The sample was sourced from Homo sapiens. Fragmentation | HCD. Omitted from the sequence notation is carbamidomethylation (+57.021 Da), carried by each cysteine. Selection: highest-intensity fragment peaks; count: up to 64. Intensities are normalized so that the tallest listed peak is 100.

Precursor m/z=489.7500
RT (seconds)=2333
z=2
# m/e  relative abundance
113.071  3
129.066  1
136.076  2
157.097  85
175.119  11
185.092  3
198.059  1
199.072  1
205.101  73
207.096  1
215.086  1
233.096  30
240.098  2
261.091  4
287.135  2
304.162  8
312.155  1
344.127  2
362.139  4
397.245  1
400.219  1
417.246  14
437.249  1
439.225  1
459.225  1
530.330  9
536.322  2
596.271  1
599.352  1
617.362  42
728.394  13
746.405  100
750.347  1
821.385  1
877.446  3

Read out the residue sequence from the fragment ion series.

A neutral mass of 977.485 Da follows from the precursor at m/z 489.7500 with charge 2+.

From the C-terminus, the y series, with water plus one proton (19.018) as its origin:
y1 175.119: +156.101 = R
y2 304.162: +129.043 = E
y3 417.246: +113.084 = L/I
y4 530.330: +113.084 = L/I
y5 617.362: +87.032 = S
y6 746.405: +129.043 = E
y7 877.446: +131.041 = M
Remainder from the last y ion to MH+: 101.05 = T

b ions in order from the N-terminus, measured from a proton (1.007):
b2 233.096: +232.089 = a gap that may be M + T (this step gives no order)
b3 362.139: +129.043 = E

The peptide that matches is TMESLLER, with a calculated mass of 977.485 Da. The ladders do not distinguish L from I.

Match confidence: secure, 99%
Peak annotations:
746.405: y6
205.101: a2
617.362: y5
233.096: b2
417.246: y3
728.394: y6-H2O
175.119: y1
530.330: y4
304.162: y2
261.091: internal ME
362.139: b3
877.446: y7
344.127: b3-H2O
287.135: y2-NH3
215.086: b2-H2O
599.352: y5-H2O
400.219: y3-NH3
439.225: y7(2+)